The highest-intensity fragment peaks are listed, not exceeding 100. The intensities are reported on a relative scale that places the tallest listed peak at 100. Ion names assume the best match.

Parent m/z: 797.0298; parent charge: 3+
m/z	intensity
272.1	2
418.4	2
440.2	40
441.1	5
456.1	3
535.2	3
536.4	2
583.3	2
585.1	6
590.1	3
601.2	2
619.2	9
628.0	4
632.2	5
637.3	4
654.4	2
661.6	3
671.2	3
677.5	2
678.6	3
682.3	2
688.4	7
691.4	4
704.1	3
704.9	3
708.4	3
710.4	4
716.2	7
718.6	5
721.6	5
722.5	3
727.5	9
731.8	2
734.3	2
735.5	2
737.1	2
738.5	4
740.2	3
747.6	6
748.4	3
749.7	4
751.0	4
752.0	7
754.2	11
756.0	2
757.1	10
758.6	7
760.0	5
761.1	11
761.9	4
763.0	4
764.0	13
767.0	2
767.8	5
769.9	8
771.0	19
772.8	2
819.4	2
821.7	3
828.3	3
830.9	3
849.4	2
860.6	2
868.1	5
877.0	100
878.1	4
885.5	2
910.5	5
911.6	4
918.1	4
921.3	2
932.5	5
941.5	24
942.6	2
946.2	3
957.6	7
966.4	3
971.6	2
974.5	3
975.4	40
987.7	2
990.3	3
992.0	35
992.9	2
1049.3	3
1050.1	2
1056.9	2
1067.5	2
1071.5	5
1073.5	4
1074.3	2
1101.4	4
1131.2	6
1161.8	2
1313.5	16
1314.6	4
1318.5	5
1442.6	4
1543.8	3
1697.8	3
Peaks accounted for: 272.1 (y2) | 440.2 (y4) | 974.5 (y10) | 1071.5 (y11) | 727.5 (y14++) | 771.0 (y15++) | 877.0 (y17++) | 941.5 (y18++) | 992.0 (y19++) | 1073.5 (y20++) | 1131.2 (y21++) | 637.3 (b6) | 734.3 (b7) | 1318.5 (b12) | 708.4 (b13++) | 757.1 (b14++) | 1697.8 (b17) | 975.4 (b19++) | 619.2 (b6-H2O) | 441.1 (y4 iso1)
Best hit: GADYTEPDSPREPPGGAHDPAPR (confidence 0.99)
Calculated mass: 2388.0731 Da; Error: -2.3 ppm; Matched intensity: 51%; Bond coverage: 14 of 22; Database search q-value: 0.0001; Taxon: Mus musculus; Neutral mass: 2388.068 Da; Order not shown by the fragments: G1-A2, P10-E12, G15-A17, H18-D19, P20-A21, P22-R23

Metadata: Organisms in this study: Mus musculus and Rattus norvegicus. The proteins were cleaved with trypsin. MS2 fragmentation method: CID. Fragment m/z values are accurate only to about 0.5.